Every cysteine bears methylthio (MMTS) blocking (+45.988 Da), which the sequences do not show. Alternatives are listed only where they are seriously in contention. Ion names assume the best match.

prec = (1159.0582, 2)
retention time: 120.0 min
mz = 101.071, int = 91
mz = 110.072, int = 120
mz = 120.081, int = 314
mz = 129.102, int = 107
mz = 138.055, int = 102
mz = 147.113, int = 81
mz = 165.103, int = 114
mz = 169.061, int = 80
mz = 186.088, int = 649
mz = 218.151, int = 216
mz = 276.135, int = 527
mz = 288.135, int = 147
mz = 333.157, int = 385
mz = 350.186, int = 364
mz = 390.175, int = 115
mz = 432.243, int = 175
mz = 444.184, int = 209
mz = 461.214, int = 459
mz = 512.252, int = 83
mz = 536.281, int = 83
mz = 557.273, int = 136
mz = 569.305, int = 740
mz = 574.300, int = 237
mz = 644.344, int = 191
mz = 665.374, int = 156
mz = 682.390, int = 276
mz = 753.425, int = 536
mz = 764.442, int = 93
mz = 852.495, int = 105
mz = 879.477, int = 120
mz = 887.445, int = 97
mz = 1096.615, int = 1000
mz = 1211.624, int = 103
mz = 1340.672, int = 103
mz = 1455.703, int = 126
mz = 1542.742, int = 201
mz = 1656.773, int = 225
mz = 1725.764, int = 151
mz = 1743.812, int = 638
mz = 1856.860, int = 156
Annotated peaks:
101.071,imm Q
110.072,imm H
120.081,imm F
129.102,y1-H2O
147.113,y1
169.061,b2-NH3
186.088,b2
218.151,y2
276.135,internal FQ
333.157,b3
390.175,internal NFQ
432.243,y4
444.184,b4-NH3
461.214,b4
557.273,b5-NH3
569.305,y5
574.300,b5
665.374,y6-NH3
682.390,y6
753.425,y7
852.495,y8
1096.615,y10
1211.624,y11
1340.672,y12
1455.703,y13
1542.742,y14
1656.773,y15
1743.812,y16
Candidates, best first:
1. ANFQISNSDEDPFVAIHVDAK: 0.99
Modified residues: none
Formula: C102H153N27O35
Precursor error: -0.2 ppm
Share of listed intensity explained: 83%
Backbone bonds with an ion: 17 of 20

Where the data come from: Sampled organism(s): Gallus gallus. Experimental condition: strain: specific-pathogen-free White Leghorn; material: spleen; time: 4 days post-infection. Proteolytic enzyme: trypsin. Instrument = Q Exactive.